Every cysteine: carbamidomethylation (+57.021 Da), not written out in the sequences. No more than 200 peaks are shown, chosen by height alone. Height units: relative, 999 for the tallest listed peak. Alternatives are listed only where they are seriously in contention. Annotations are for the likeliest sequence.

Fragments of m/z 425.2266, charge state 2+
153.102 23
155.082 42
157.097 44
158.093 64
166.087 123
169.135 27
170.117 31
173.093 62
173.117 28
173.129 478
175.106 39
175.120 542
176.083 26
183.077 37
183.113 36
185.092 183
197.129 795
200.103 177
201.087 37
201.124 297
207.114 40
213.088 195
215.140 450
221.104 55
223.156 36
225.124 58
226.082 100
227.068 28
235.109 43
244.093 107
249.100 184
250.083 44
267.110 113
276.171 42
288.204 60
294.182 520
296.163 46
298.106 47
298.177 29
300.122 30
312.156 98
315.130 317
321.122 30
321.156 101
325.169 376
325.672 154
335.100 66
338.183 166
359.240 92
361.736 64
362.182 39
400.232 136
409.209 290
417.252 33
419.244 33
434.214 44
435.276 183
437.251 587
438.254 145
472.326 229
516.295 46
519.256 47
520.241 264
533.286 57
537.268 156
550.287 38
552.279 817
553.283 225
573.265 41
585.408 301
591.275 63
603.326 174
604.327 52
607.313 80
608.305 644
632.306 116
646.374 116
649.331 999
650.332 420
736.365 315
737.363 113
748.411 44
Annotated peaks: y1-NH3 (158.093); a2 (173.129); y1 (175.120); b2-H2O (183.113); b2 (201.124); b3 (298.177); internal SPD (300.122); internal PDV (312.156); y2-NH3 (321.156); y5++ (325.169); y5++ iso1 (325.672); y2 (338.183); y3-H2O (419.244); y3 (437.251); y3 iso1 (438.254); y4 (552.279); y4 iso1 (553.283); y5-NH3 (632.306); y5 (649.331); y5 iso1 (650.332); y6 (736.365); y6 iso1 (737.363)
Suggested sequence: ISPDVYR
Chance of being right: 99%
Elemental formula: C38H60N10O12 | Explained intensity: 45% | Order not shown by the fragments: none

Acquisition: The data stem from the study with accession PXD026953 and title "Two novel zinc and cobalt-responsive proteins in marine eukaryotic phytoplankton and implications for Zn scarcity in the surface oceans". The sample: organism: Thalassiosira pseudonana; strain: CCMP1335; material: whole cells; treatment: cobalt added (no zinc); time: log phase; medium: EDTA-buffered trace metal seawater medium. Proteins were proteolysed with trypsin. The spectra were recorded on Q Exactive.